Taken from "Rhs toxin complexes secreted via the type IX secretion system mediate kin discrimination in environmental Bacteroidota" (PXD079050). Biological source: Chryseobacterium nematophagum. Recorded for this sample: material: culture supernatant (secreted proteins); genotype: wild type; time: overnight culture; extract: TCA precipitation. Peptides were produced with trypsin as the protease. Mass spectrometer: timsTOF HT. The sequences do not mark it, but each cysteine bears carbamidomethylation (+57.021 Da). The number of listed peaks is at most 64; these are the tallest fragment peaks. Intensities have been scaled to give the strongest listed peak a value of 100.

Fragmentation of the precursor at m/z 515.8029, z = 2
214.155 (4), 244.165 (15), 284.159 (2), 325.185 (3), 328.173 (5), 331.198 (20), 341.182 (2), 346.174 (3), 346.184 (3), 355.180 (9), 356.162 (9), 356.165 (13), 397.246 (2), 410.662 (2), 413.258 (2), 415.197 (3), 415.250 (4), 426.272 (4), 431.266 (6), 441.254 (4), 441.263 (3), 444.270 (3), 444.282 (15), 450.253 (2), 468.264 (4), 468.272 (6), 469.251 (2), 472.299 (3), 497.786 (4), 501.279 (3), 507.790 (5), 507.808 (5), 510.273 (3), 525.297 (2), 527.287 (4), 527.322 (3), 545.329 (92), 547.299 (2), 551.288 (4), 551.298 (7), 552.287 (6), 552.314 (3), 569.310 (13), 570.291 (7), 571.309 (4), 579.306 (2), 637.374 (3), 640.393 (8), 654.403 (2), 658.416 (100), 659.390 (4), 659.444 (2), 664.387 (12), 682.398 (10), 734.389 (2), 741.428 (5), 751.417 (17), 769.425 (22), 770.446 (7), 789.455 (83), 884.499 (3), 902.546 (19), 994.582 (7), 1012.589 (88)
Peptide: QLMLTLSPK (very high, 99%)
PTMs: none
Theoretical neutral mass: 1029.5893 Da
Error: +1.9 ppm
Bonds covered: 8 of 8
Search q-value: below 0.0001
Stretches of unproven order: none
Fragment assignments:
214.16	a2
244.17	y2
331.20	y3
355.18	b3-H2O
356.17	b3-NH3
426.27	y4-H2O
444.28	y4
468.26	b4-H2O
469.25	b4-NH3
527.32	y5-H2O
545.33	y5
569.31	b5-H2O
570.29	b5-NH3
640.39	y6-H2O
658.42	y6
682.40	b6-H2O
769.43	b7-H2O
789.46	y7
884.50	b8
902.55	y8